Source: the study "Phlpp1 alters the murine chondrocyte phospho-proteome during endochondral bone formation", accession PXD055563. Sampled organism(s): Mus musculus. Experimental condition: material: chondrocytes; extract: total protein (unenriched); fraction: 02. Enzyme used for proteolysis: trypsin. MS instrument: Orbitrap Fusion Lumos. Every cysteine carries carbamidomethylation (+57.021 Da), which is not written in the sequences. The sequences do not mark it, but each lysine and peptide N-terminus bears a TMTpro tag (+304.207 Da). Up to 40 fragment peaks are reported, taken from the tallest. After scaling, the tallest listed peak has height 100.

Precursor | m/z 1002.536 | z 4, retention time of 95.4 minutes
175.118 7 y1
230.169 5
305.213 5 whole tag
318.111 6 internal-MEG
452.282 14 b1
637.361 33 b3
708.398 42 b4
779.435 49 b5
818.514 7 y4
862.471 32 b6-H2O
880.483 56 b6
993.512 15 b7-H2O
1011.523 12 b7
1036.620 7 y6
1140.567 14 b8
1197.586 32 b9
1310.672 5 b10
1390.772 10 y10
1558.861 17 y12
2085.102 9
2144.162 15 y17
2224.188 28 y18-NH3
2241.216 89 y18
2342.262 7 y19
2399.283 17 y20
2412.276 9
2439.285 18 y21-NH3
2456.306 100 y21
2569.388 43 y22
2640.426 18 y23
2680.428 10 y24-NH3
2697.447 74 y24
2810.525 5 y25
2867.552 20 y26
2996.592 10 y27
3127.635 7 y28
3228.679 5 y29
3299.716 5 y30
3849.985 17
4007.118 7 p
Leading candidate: FGQAATMEGIGAIGGTPPAFNRPAPGAEFAPNKR
Assignment confidence: secure, 99%
Modified residues: only the fixed ones; Formula: C167[13C]14H282N46[15N]4O50S; Calculated monoisotopic mass: 4006.1133 Da; Bonds covered: 21 of 33; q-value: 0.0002; Taxon: Mus musculus; Measured neutral mass: 4006.115 Da; Residues whose order the peaks leave open: G2-Q3, P18-R22, P23-A24, P25-E28, F29-A30, P31-K33